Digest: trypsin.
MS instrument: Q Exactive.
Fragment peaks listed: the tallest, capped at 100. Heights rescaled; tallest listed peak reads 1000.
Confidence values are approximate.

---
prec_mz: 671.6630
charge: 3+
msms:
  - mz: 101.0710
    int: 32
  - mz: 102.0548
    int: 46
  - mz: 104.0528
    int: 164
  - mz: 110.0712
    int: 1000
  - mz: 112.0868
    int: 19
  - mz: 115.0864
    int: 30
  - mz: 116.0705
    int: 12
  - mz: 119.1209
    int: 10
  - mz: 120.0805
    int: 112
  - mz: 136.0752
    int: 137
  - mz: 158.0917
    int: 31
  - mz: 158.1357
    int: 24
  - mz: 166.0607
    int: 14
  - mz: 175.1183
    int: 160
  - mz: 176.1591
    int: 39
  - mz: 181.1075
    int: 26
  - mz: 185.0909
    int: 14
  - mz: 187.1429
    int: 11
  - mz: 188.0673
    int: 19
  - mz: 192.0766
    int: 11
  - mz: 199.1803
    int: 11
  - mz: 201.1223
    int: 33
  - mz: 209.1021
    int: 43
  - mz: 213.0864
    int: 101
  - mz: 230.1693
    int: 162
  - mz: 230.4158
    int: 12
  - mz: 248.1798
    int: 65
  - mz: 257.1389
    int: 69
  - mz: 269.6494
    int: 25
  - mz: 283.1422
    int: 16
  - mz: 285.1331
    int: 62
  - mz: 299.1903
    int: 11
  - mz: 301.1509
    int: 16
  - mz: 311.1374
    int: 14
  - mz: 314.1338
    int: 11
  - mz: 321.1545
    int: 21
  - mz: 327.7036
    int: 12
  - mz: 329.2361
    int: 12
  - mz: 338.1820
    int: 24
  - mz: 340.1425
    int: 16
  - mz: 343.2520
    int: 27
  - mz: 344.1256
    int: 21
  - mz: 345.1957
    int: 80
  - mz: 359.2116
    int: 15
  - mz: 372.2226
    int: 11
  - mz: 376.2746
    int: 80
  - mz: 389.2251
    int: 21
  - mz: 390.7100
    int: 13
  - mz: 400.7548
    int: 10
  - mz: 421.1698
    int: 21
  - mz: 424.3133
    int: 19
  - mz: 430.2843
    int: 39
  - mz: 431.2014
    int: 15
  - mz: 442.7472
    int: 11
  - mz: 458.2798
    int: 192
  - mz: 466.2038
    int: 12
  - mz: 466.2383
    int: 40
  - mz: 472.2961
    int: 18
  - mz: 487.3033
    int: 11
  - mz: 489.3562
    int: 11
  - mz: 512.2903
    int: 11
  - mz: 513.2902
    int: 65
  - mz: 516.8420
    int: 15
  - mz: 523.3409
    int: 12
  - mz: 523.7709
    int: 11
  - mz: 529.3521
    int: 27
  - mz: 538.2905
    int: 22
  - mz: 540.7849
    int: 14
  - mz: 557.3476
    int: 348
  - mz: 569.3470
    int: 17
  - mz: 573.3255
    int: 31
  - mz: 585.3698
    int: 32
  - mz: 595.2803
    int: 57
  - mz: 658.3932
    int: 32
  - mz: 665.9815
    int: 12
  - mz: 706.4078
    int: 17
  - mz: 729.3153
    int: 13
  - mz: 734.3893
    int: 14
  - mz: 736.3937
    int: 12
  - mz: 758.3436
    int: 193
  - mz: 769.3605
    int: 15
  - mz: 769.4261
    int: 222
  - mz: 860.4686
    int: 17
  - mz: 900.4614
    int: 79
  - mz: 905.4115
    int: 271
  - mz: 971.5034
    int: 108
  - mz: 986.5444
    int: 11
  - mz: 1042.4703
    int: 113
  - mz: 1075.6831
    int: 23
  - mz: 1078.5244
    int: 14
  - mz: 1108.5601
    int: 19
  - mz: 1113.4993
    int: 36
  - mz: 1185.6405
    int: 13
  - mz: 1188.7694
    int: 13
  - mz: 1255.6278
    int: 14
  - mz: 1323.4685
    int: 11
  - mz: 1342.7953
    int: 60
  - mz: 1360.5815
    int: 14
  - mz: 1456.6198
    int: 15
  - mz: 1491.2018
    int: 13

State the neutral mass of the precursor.
That works out to 2011.967 Da: (m/z − 1.00728) × 3.

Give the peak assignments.
immonium Q = 101.0710, immonium E = 102.0548, immonium M = 104.0528, immonium H = 110.0712, immonium R-NH3 = 112.0868, immonium F = 120.0805, immonium Y = 136.0752, y1-NH3 = 158.0917, y1 = 175.1183, internal AH-CO = 181.1075, internal PD-CO = 185.0909, internal AH = 209.1021, internal PD = 213.0864, tag ion = 230.1693, internal HF-CO = 257.1389, internal FY-CO = 283.1422, internal HF = 285.1331, internal FY = 311.1374, y2-NH3 = 321.1545, y2 = 338.1820, internal MAH = 340.1425, internal PDM = 344.1256, b1 = 345.1957, internal YEQ = 421.1698, a2 = 430.2843, b2 = 458.2798, y3 = 466.2383, a3 = 529.3521, b3 = 557.3476, y4 = 595.2803, parent-NH3+++ = 665.9815, y5 = 758.3436, b5 = 769.4261, b6 = 900.4614, y6 = 905.4115, b7 = 971.5034, y7 = 1042.4703, b8 = 1108.5601, y8 = 1113.4993, b9 = 1255.6278, y11 = 1456.6198

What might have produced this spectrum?
[+229.1629]-DLVPDMAHFYEQYR
Certainty: 99%
Close rivals: none found

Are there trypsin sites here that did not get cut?
The peptide contains none.

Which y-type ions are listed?
y1, y2, y3, y4, y5, y6, y7, y8 and y11.